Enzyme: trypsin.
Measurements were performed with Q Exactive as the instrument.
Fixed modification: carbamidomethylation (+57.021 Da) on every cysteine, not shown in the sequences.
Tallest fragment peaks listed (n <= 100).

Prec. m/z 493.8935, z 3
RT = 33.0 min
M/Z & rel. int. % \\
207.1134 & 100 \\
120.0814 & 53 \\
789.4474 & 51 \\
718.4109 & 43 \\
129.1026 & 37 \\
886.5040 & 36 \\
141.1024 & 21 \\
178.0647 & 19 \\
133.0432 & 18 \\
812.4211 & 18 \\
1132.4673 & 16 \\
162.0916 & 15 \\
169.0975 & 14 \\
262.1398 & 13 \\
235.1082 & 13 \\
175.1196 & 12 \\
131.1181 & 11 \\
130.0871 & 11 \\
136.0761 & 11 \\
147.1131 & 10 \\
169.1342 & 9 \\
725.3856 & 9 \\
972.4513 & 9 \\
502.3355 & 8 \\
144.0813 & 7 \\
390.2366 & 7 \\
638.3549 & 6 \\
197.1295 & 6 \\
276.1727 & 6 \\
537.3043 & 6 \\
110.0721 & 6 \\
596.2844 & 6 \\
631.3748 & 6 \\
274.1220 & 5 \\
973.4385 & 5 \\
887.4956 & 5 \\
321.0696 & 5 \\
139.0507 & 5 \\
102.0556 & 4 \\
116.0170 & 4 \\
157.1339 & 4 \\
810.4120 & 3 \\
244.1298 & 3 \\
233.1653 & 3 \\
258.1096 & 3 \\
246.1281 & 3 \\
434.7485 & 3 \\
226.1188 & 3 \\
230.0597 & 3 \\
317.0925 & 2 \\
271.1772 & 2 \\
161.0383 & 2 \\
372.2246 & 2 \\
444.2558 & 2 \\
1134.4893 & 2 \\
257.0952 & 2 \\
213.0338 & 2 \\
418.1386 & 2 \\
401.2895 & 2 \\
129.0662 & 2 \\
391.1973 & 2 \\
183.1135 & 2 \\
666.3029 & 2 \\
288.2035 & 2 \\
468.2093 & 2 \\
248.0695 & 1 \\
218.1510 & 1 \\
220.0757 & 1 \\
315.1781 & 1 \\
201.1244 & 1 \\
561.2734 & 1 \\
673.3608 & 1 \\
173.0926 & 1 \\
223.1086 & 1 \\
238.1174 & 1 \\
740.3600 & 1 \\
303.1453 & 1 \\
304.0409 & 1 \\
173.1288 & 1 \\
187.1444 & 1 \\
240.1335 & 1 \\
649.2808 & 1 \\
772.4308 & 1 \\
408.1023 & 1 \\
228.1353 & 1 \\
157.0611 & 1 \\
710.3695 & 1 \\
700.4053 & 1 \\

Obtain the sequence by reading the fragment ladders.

With a charge of 3+, the precursor at m/z 493.8935 amounts to 1478.659 Da as a neutral molecule.

In the y series, reading runs from the C-terminus and begins at water plus a proton (19.018):
y1 147.1131: +128.0953 = K
y2 262.1398: +115.0267 = D
y3 390.2366: +128.0968 = K
y4 537.3043: +147.0677 = F
y5 638.3549: +101.0506 = T
y6 725.3856: +87.0307 = S
y7 812.4211: +87.0355 = S
y8 972.4513: +160.0302 = C(+57.02)
y9 1132.4673: +160.0160 = C(+57.02)
Step from the last y ion to MH+: 347.20 = an unassigned stretch

Sequence with mass gaps: <gap 347.20>CCSSTFKDK.

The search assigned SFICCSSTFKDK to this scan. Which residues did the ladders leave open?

SFI weighs 347.185, for the gap of 347.20.
The whole peptide comes to 1478.653 Da, against 1478.659 measured.

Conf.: 0.99
Peaks accounted for:
mz,ion
120.0814,Imm-F
129.1026,y1-H2O
130.0871,y1-NH3
133.0432,Imm-C(cam)
147.1131,y1
207.1134,a2
235.1082,b2
244.1298,y2-H2O
262.1398,y2
372.2246,y3-H2O
390.2366,y3
391.1973,int(FKD)
408.1023,int(CCS)
537.3043,y4
638.3549,y5
725.3856,y6
812.4211,y7
972.4513,y8
1132.4673,y9